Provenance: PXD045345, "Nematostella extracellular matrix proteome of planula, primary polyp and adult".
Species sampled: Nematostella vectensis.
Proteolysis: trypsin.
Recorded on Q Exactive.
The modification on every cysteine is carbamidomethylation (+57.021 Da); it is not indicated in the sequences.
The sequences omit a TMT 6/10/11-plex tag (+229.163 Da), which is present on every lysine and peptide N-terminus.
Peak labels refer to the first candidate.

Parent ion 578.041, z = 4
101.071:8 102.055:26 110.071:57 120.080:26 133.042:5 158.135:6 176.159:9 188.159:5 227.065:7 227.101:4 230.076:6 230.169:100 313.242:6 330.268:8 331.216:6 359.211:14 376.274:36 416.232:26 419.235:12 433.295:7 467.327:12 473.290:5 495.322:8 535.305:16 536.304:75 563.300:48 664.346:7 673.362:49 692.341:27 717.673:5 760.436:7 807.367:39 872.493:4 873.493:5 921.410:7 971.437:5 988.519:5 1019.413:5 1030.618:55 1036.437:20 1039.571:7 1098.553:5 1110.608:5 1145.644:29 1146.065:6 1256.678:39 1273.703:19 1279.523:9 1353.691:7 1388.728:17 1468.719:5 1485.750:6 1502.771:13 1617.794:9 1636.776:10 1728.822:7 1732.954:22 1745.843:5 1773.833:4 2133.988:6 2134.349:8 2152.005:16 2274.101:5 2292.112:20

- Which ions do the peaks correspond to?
  whole tag (230.17) | y2 (536.30) | imm H (110.07) | y4 (1030.62) | y3 (673.36) | b3 (563.30) | y6-NH3 (1256.68) | b5 (807.37) | y1 (376.27) | y5 (1145.64) | b4 (692.34) | b2 (416.23) | imm F (120.08) | imm E (102.06) | b7 (1036.44) | y6 (1273.70) | y7 (1388.73) | a3 (535.31) | b1 (359.21) | y8 (1502.77) | internal-KH-CO (467.33) | b10 (1636.78) | b9 (1279.52) | y9 (1617.79) | internal-KH (495.32) | imm Q (101.07) | b6 (921.41) | y10-H2O (1728.82) | a4 (664.35) | internal-DN (230.08) | y8-NH3 (1485.75) | a1 (331.22) | imm C(cam) (133.04) | internal-DK (473.29) | b7-NH3 (1019.41) | a11 (1745.84) | b11 (1773.83)

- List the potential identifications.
  EGFEDNDQDKHCK (confidence 99%)

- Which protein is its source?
  EGF-like domain-containing protein (NEMVEDRAFT_v1g80370, A7RGE4), residues 569 to 581.

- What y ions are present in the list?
  y1, y2, y3, y4, y5, y6, y7, y8 and y9.

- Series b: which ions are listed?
  b1, b2, b3, b4, b5, b6, b7, b9, b10 and b11.

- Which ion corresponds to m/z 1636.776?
  m/z 1636.776 represents b10, namely the first 10 residues (EGFEDNDQDK), charge 1+.